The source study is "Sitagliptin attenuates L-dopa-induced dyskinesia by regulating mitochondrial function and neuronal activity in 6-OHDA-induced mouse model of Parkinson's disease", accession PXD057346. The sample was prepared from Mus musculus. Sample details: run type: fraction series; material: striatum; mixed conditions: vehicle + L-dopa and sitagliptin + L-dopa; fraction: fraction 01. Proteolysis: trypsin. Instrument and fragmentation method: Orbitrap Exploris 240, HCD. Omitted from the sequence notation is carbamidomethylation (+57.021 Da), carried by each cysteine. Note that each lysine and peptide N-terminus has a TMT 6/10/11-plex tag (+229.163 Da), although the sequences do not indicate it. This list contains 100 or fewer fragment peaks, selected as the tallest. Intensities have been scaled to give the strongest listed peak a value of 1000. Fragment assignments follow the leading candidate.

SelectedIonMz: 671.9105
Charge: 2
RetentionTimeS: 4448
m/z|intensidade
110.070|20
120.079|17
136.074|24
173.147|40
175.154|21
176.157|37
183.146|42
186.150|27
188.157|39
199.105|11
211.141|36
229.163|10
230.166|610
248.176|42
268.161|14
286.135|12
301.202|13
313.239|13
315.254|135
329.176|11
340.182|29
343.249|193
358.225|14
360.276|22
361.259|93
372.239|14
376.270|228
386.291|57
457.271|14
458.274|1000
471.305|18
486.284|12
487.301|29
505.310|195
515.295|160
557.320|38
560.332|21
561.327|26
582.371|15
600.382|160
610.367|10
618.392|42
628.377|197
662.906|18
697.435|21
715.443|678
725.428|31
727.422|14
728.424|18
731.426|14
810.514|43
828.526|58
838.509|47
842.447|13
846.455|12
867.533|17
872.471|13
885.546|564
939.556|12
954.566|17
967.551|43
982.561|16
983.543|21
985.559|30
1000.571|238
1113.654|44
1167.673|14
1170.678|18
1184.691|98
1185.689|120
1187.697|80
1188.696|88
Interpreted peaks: int. LP-CO (183.146), int. LP (211.141), cleaved tag (230.166), int. GLP (268.161), int. N(+0.98)GL (286.135), a1 (315.254), int. PIE (340.182), b1 (343.249), y4++ (358.225), y1 (376.270), b2 (458.274), a3 (487.301), y2 (505.310), b3 (515.295), y3-H2O (600.382), b4-H2O (610.367), y3 (618.392), b4 (628.377), parent-H2O++ (662.906), y4-H2O (697.435), y4 (715.443), b5 (725.428), y5-H2O (810.514), y5 (828.526), b6 (838.509), y6-H2O (867.533), y6 (885.546), a7 (939.556), b7 (967.551), y7-H2O (982.561), y7-NH3 (983.543), y7 (1000.571)
Putative peptide: LN(+0.98)GLPIEK - 0.99
Molecular formula: C56[13C]8H109N11[15N]2O17 | Calculated mass: 1341.8273 Da | Explained intensity: 80% | Bonds covered: 7 of 7 | Taxon: Mus musculus | Measured neutral mass: 1341.806 Da